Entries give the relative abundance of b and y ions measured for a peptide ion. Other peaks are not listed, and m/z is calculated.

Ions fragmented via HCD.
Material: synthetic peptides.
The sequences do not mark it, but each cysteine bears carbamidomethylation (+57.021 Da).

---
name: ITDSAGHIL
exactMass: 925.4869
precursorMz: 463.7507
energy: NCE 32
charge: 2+
mass_to_charge: [132.102, 215.139, 245.186, 382.245, 439.266, 510.303, 597.336, 712.362, 795.400, 813.410]
rel_int: [999, 556, 349, 225, 264, 174, 364, 630, 325, 837]
ion: ["y1", "b2", "y2", "y3", "y4", "y5", "y6", "y7", "b8", "y8"]

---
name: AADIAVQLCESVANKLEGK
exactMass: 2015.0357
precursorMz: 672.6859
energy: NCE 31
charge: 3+
mass_to_charge: [143.081, 147.113, 204.134, 258.108, 333.177, 371.193, 442.230, 446.261, 541.298, 574.356, 617.808, 674.350, 688.399, 738.380, 759.436, 787.914, 823.433, 858.504, 879.975, 937.488, 945.536, 973.007, 1074.579, 1234.610, 1347.694, 1475.752]
rel_int: [296, 52, 161, 771, 84, 200, 145, 64, 53, 46, 125, 201, 48, 392, 130, 621, 999, 46, 192, 410, 119, 46, 82, 199, 151, 41]
ion: ["b2", "y1", "y2", "b3", "y3", "b4", "b5", "y4", "b6", "y5", "y11 2+", "y12 2+", "y6", "y13 2+", "y7", "y14 2+", "y15 2+", "y8", "y16 2+", "y17 2+", "y9", "y18 2+", "y10", "y11", "y12", "y13"]

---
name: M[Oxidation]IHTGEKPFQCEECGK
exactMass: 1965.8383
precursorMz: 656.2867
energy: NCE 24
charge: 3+
mass_to_charge: [147.113, 204.134, 261.127, 364.165, 398.186, 455.726, 493.208, 499.233, 529.260, 577.734, 593.290, 622.250, 641.781, 685.297, 734.813, 737.826, 782.281, 785.337, 802.348, 813.392, 853.867, 910.339, 910.874, 1057.408, 1154.460]
rel_int: [42, 94, 137, 94, 213, 44, 68, 108, 74, 350, 36, 30, 85, 88, 384, 72, 160, 781, 107, 149, 999, 151, 113, 71, 115]
ion: ["y1", "y2", "b2", "y3", "b3", "b8 2+", "y4", "b4", "b9 2+", "y9 2+", "b10 2+", "y5", "y10 2+", "b6", "y12 2+", "b12 2+", "y6", "y13 2+", "b13 2+", "b7", "y14 2+", "y7", "b15 2+", "y8", "y9"]

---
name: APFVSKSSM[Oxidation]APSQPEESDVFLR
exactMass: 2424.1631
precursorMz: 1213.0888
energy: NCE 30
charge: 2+
mass_to_charge: [169.097, 175.119, 288.203, 316.166, 415.234, 435.271, 502.266, 534.340, 630.361, 717.393, 736.399, 804.425, 865.441, 951.460, 1005.975, 1022.498, 1055.510, 1091.537, 1177.570, 1306.627, 1334.641, 1403.680, 1474.717]
rel_int: [80, 223, 59, 434, 299, 183, 89, 457, 283, 80, 250, 74, 86, 155, 228, 298, 90, 962, 96, 80, 100, 999, 255]
ion: ["b2", "y1", "y2", "b3", "b4", "y3", "b5", "y4", "b6", "b7", "y6", "b8", "y7", "b9", "y18 2+", "b10", "y19 2+", "y9", "y21 2+", "y11", "b13", "y12", "y13"]

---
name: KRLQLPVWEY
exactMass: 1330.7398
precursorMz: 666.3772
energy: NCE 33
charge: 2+
mass_to_charge: [182.081, 285.203, 311.124, 320.219, 368.745, 398.287, 418.279, 497.203, 511.319, 526.346, 575.840, 639.430, 693.324, 736.483, 806.408, 835.551, 1021.631, 1150.673, 1203.652]
rel_int: [203, 31, 62, 22, 132, 16, 172, 102, 233, 134, 436, 447, 101, 72, 15, 999, 505, 160, 10]
ion: ["y1", "b2", "y2", "b5 2+", "b6 2+", "b3", "b7 2+", "y3", "b8 2+", "b4", "b9 2+", "b5", "y5", "b6", "y6", "b7", "b8", "b9", "y9"]

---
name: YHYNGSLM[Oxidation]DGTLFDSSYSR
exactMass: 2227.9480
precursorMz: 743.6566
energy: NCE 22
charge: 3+
mass_to_charge: [175.119, 262.151, 301.130, 418.190, 425.214, 431.190, 464.193, 487.733, 491.708, 512.246, 538.256, 549.221, 566.767, 577.732, 578.236, 599.278, 624.281, 628.256, 635.257, 684.798, 697.798, 714.305, 722.289, 754.340, 758.332, 797.856, 815.846, 835.373, 859.362, 861.374, 902.878, 974.458, 982.409, 1075.505, 1097.436, 1132.527, 1154.457, 1247.554, 1255.505, 1368.589, 1394.589]
rel_int: [26, 47, 78, 16, 62, 69, 23, 96, 65, 94, 30, 50, 11, 63, 48, 255, 10, 207, 14, 106, 58, 604, 76, 20, 59, 11, 52, 131, 23, 999, 18, 273, 76, 62, 41, 60, 53, 98, 141, 73, 9]
ion: ["y1", "y2", "b2", "b7 2+", "y3", "y7 2+", "b3", "y8 2+", "b8 2+", "y4", "y9 2+", "b9 2+", "y10 2+", "b10 2+", "b4", "y5", "y11 2+", "b11 2+", "b5", "b12 2+", "y12 2+", "y6", "b6", "y13 2+", "b13 2+", "y14 2+", "b14 2+", "b7", "b15 2+", "y7", "b16 2+", "y8", "b8", "y9", "b9", "y10", "b10", "y11", "b11", "b12", "y12"]

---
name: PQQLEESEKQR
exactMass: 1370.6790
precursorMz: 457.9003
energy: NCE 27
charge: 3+
mass_to_charge: [175.119, 216.140, 226.119, 303.178, 324.177, 354.177, 388.698, 431.272, 453.220, 467.261, 509.762, 560.315, 573.791, 596.304, 637.820, 647.347, 725.346, 776.390, 905.432]
rel_int: [149, 80, 641, 149, 376, 259, 258, 170, 218, 212, 409, 132, 999, 172, 564, 248, 123, 226, 163]
ion: ["y1", "y3 2+", "b2", "y2", "y5 2+", "b3", "y6 2+", "y3", "y7 2+", "b4", "y8 2+", "y4", "y9 2+", "b5", "y10 2+", "y5", "b6", "y6", "y7"]

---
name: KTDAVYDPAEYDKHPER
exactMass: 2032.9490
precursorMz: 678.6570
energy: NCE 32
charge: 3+
mass_to_charge: [175.119, 230.150, 258.145, 269.640, 304.162, 333.688, 345.177, 391.201, 401.214, 416.214, 445.716, 472.733, 515.282, 537.254, 538.273, 572.773, 621.299, 666.368, 678.346, 678.813, 760.344, 781.395, 793.373, 809.878, 817.378, 845.397, 902.910, 930.426, 944.458, 953.434, 961.463, 1073.501, 1090.505, 1144.538, 1241.591, 1253.568, 1356.618, 1368.595, 1496.690, 1519.681]
rel_int: [173, 57, 12, 145, 28, 73, 68, 27, 608, 49, 43, 89, 130, 61, 427, 54, 999, 248, 142, 165, 179, 168, 373, 73, 9, 54, 105, 7, 248, 154, 52, 143, 55, 72, 274, 8, 69, 35, 14, 56]
ion: ["y1", "b2", "b5 2+", "y4 2+", "y2", "y5 2+", "b3", "y6 2+", "y3", "b4", "b8 2+", "y7 2+", "b5", "y8 2+", "y4", "y9 2+", "y10 2+", "y5", "b6", "y11 2+", "y12 2+", "y6", "b7", "y13 2+", "b14 2+", "y14 2+", "y15 2+", "b16 2+", "y7", "y16 2+", "b9", "y8", "b10", "y9", "y10", "b11", "y11", "b12", "b13", "y12"]

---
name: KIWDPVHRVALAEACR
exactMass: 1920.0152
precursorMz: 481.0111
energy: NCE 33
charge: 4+
mass_to_charge: [175.119, 203.597, 242.186, 303.637, 320.676, 335.150, 344.863, 377.886, 394.877, 401.565, 406.187, 428.266, 439.259, 460.251, 462.938, 498.593, 505.953, 516.791, 523.282, 535.229, 543.293, 560.619, 566.325, 591.812, 598.314, 601.843, 606.266, 640.345, 641.346, 658.385, 689.872, 693.904, 719.350, 739.414, 747.386, 758.425, 790.388, 840.425, 889.456]
rel_int: [255, 41, 59, 21, 9, 187, 25, 16, 58, 138, 594, 46, 44, 293, 17, 20, 9, 36, 96, 488, 359, 37, 37, 999, 36, 259, 369, 53, 209, 150, 493, 87, 57, 24, 123, 29, 26, 45, 31]
ion: ["y1", "y3 2+", "b2", "y5 2+", "b5 2+", "y2", "b8 3+", "b9 3+", "y10 3+", "b10 3+", "y3", "b3", "b11 3+", "y12 3+", "b12 3+", "y13 3+", "b13 3+", "b8 2+", "y9 2+", "y4", "b4", "y14 3+", "b9 2+", "y10 2+", "y15 3+", "b10 2+", "y5", "b5", "y11 2+", "b11 2+", "y12 2+", "b12 2+", "y6", "b6", "y13 2+", "b13 2+", "y7", "y14 2+", "y8"]

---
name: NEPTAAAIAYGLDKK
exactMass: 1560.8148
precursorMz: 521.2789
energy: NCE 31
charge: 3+
mass_to_charge: [147.113, 244.093, 252.163, 275.208, 280.674, 341.146, 362.205, 390.235, 397.724, 454.266, 489.785, 525.303, 560.340, 560.822, 584.267, 611.346, 655.305, 659.872, 723.404, 724.393, 768.389, 794.441, 839.426, 907.525, 978.562, 1049.599, 1120.636, 1221.684]
rel_int: [116, 300, 5, 179, 13, 9, 67, 43, 43, 33, 37, 216, 190, 125, 12, 192, 59, 999, 205, 82, 11, 282, 12, 123, 105, 73, 105, 39]
ion: ["y1", "b2", "y4 2+", "y2", "y5 2+", "b3", "y6 2+", "y3", "y7 2+", "y8 2+", "y9 2+", "y10 2+", "y5", "y11 2+", "b6", "y12 2+", "b7", "y13 2+", "y6", "y14 2+", "b8", "y7", "b9", "y8", "y9", "y10", "y11", "y12"]